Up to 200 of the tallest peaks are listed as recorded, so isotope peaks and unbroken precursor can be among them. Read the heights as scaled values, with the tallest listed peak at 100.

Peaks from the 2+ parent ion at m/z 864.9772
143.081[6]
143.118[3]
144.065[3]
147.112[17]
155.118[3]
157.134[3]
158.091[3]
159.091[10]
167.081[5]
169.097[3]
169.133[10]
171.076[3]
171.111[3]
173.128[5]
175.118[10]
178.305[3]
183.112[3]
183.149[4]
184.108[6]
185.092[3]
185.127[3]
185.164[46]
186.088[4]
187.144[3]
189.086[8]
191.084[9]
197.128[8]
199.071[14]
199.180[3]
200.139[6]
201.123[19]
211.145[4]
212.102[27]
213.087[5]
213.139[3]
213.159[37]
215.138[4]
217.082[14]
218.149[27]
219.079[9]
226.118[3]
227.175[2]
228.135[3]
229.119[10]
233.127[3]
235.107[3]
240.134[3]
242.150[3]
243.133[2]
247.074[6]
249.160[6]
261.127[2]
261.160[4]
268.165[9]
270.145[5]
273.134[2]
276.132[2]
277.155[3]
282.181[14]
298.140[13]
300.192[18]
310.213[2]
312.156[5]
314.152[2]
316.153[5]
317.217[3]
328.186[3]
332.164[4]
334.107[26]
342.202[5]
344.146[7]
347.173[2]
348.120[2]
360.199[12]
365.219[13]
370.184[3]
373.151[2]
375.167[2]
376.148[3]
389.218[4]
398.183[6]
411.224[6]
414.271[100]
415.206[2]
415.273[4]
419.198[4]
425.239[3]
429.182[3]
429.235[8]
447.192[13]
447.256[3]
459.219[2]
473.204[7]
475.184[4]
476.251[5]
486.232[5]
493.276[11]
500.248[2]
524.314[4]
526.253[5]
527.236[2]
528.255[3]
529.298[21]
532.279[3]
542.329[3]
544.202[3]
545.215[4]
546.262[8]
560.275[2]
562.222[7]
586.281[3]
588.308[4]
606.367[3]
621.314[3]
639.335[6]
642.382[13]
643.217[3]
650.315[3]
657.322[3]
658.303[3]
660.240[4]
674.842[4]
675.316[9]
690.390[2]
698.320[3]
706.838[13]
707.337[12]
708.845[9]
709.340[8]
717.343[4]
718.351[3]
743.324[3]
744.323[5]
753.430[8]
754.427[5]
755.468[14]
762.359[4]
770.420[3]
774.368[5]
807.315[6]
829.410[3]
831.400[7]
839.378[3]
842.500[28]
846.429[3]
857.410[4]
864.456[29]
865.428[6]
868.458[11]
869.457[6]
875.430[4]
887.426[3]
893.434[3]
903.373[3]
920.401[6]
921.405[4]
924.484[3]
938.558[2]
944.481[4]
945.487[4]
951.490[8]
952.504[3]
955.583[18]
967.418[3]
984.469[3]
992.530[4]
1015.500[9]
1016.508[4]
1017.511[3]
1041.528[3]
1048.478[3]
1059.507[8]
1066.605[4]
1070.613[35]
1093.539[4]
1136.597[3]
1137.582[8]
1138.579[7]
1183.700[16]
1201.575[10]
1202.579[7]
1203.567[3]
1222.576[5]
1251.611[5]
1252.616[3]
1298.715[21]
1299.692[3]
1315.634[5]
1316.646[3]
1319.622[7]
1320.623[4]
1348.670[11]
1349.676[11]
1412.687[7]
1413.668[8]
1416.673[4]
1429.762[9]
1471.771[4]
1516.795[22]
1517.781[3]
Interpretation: VLSMDIDLSLLDPVAK
Probability correct: 99%
Modifications: none | Elemental formula: C77H133N17O25S | Explained intensity: 47% | Cleavages seen: 14 of 15 | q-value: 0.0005 | Observed mass: 1727.940 Da
Explained peaks:
internal VA-CO	143.118
y1	147.112
internal PV-CO	169.133
internal VA	171.111
internal DP-CO	185.092
a2	185.164
internal SM-CO	191.084
internal PV	197.128
internal LL-CO	199.180
y2-H2O	200.139
y2-NH3	201.123
internal DP	213.087
b2	213.159
y2	218.149
internal SM	219.079
internal LL	227.175
internal DI	229.119
internal MD	247.074
internal PVA	268.165
b3-H2O	282.181
internal DLS-H2O	298.140
b3	300.192
internal DPV	312.156
internal LSM-H2O	314.152
internal DLS	316.153
y3	317.217
internal LSM	332.164
internal SMD	334.107
internal IDL	342.202
internal DID	344.146
y4	414.271
y4 iso1	415.273
internal LDPV	425.239
internal IDLS	429.235
internal LSMD	447.192
internal MDID	475.184
b5-H2O	528.255
y5	529.298
b5	546.262
y6	642.382
y7	755.468
b7	774.368
y8	842.500
y9-NH3	938.558
y9	955.583
y10	1070.613
y11	1183.700
y12	1298.715
y13	1429.762
y14	1516.795

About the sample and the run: Protease: trypsin. Spectra were acquired on Orbitrap Fusion Lumos.